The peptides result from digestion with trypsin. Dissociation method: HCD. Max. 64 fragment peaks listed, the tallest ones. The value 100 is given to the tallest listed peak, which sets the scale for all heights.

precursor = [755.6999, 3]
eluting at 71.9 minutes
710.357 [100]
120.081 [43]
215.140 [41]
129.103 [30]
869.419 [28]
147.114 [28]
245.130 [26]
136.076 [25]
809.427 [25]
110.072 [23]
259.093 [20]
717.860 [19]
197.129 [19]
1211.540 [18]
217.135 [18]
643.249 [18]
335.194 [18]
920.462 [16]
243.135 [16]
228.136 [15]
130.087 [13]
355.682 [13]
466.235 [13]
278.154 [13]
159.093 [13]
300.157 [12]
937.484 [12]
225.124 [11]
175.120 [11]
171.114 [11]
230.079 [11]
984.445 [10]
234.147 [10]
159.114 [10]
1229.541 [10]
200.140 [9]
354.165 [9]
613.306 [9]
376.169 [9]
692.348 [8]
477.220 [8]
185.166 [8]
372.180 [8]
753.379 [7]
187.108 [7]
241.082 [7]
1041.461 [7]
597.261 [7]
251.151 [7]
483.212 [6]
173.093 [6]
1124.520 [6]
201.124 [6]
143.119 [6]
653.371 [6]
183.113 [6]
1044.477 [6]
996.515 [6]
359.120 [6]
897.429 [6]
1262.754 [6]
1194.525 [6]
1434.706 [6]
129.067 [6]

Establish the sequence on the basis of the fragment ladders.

The 3+ precursor ion, m/z 755.6999, has neutral mass 2264.078 Da.

y-ion series, C-terminus onward, starting at 19.018 (water plus a proton):
y1 147.114: +128.096 = K
y2 234.147: +87.033 = S
y3 335.194: +101.047 = T
y4 466.235: +131.041 = M
y5 613.306: +147.071 = F
y6 710.357: +97.051 = P
y7 809.427: +99.070 = V
y8 937.484: +128.057 = Q
Subtract the last y ion from the whole peptide (MH+): 1327.60 = a gap that this step does not resolve

Stepping through the b ions from the N-terminus, beginning from a proton (1.007):
b2 230.079: +229.072 = a mass that would fit D + N
b3 359.120: +129.041 = E
b5 643.249: +284.129 = a mass that would fit F + H
b7 869.419: +226.170 = tentatively L/I + L/I
b8 984.445: +115.026 = tentatively D
b9 1041.461: +57.016 = G
b11 1229.541: +188.080 = a mass that would fit G + M, or S + T

Joining the ladders at b 1229.541 and y 937.484: 99.07 = V

Result: [229.072]E[284.129][226.170][115.026]G[188.080]VQVPFMTSK, incomplete where a mass is shown.

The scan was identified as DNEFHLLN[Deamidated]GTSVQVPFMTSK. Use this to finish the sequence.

The gap of 229.072 is DN, calculated 229.070.
The gap of 284.129 is FH, calculated 284.127.
The gap of 226.170 is LL, calculated 226.168.
The gap of 115.026 is N[Deamidated], calculated 115.027.
The gap of 188.080 is TS, calculated 188.080.
Total: 2264.078 Da calculated, 2264.078 Da from the precursor.

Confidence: 99%
What each peak is:
y1: 147.114
y2: 234.147
y3: 335.194
y4: 466.235
y5: 613.306
y6: 710.357
y6 2+: 355.682
y7: 809.427
y8: 937.484
b2: 230.079
b3: 359.120
b5: 643.249
b7: 869.419
b8: 984.445
b9: 1041.461
b11: 1229.541
y1-H2O: 129.103
y1-NH3: 130.087
y3-H2O 2+: 159.093
y6-H2O: 692.348
y8-NH3: 920.462
b11-H2O: 1211.540
SV-CO internal: 159.114
SV internal: 187.108
VP internal: 197.129
VQ-CO internal: 200.140
PF-CO internal: 217.135
VQ internal: 228.136
PF internal: 245.130
HL internal: 251.151
PFM internal: 376.169
PFMT internal: 477.220
H immonium: 110.072
F immonium: 120.081